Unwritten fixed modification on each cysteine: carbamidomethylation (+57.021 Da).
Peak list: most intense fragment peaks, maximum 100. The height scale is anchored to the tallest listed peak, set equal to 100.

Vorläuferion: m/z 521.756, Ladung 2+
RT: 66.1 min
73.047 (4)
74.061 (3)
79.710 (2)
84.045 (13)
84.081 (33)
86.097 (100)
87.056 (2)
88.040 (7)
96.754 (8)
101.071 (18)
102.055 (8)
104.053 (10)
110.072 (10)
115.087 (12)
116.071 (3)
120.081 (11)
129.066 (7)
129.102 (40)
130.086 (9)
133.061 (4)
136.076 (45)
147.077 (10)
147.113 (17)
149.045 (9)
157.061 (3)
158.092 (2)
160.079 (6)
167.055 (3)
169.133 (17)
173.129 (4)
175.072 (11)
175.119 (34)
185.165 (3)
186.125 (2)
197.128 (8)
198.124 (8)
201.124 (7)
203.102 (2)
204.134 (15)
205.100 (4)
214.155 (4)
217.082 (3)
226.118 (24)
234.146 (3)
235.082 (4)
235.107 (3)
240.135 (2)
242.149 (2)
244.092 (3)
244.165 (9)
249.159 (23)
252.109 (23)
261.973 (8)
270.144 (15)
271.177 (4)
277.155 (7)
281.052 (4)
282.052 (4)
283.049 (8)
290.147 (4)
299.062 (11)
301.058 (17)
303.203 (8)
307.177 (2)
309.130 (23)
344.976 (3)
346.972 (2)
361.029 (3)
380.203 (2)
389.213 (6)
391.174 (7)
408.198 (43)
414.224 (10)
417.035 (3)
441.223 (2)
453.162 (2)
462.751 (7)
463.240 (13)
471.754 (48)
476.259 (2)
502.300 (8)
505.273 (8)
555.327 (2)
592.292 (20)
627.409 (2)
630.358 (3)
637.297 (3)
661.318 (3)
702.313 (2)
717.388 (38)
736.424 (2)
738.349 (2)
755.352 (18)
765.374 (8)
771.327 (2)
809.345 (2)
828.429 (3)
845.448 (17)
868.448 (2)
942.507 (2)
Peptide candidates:
* SSLYSSDVGK, probability 0.99
Elemental formula: C44H71N11O18; Bond coverage: 6 of 9; Protein: Transketolase-like pyrimidine-binding domain-containing protein (TRIADDRAFT_19360, B3RJT4); Residues: 273-282
Peak annotations:
* 147.11 = y1
* 204.13 = y2
* 303.20 = y3
* 592.29 = y6
* 755.35 = y7
* 868.45 = y8
* 175.07 = b2
* 129.10 = y1-H2O
* 130.09 = y1-NH3
* 186.13 = y2-H2O
* 157.06 = b2-H2O
* 270.14 = b3-H2O
* 147.08 = a2
* 453.16 = int YSSD
* 84.08 = immonium K-NH3
* 86.10 = immonium L/I
* 88.04 = immonium D
* 136.08 = immonium Y

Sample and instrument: In terms of species, the sample is from Trichoplax sp. H2. Experimental condition: material: whole animals. The proteins were cleaved with trypsin. Spectra from Q Exactive, fragmentation method HCD.